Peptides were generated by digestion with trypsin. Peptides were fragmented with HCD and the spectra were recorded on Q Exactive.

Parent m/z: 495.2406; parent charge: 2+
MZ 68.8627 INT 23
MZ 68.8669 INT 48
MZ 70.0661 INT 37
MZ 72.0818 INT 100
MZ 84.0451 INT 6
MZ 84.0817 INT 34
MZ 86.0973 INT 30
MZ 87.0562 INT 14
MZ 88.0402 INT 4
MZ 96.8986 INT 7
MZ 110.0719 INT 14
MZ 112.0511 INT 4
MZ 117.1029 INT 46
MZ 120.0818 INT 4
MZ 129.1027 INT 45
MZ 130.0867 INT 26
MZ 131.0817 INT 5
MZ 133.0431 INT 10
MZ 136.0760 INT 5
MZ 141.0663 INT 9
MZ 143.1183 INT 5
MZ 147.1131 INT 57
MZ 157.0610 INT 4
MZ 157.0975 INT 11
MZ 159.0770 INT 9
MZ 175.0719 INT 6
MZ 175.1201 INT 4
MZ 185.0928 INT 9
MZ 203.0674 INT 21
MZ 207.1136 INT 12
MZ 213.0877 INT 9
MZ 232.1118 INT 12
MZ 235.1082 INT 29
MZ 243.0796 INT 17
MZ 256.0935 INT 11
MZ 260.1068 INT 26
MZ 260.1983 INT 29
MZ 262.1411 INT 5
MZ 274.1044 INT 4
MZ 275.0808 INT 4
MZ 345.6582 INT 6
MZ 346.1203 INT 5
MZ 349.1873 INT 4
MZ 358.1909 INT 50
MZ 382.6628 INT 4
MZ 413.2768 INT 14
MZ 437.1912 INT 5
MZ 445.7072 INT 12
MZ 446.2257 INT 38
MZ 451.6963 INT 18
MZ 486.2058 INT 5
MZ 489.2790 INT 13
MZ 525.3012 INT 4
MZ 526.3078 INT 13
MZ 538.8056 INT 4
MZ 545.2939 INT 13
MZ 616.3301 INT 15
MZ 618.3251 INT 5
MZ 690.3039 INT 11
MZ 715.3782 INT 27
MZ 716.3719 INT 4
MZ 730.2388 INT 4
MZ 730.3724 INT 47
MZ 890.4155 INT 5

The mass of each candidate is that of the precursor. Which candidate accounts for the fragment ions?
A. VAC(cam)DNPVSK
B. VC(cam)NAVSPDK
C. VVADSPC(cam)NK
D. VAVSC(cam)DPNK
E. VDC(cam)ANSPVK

The answer is B. Per candidate, the matched b and y ions number 3 for A, 9 for B, 3 for C, 3 for D and 3 for E.

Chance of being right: 0.99
Fragment assignments:
- immonium P, 70.0661
- immonium V, 72.0818
- immonium K-NH3, 84.0817
- immonium N, 87.0562
- immonium D, 88.0402
- y1-H2O, 129.1027
- y1-NH3, 130.0867
- immonium C(cam), 133.0431
- y1, 147.1131
- a2, 232.1118
- b2, 260.1068
- y2, 262.1411
- int(C(cam)NA), 346.1203
- y8-NH3²⁺, 437.1912
- y8²⁺, 445.7072
- y4, 446.2257
- y5, 545.2939
- y6, 616.3301
- y7, 730.3724
- y8, 890.4155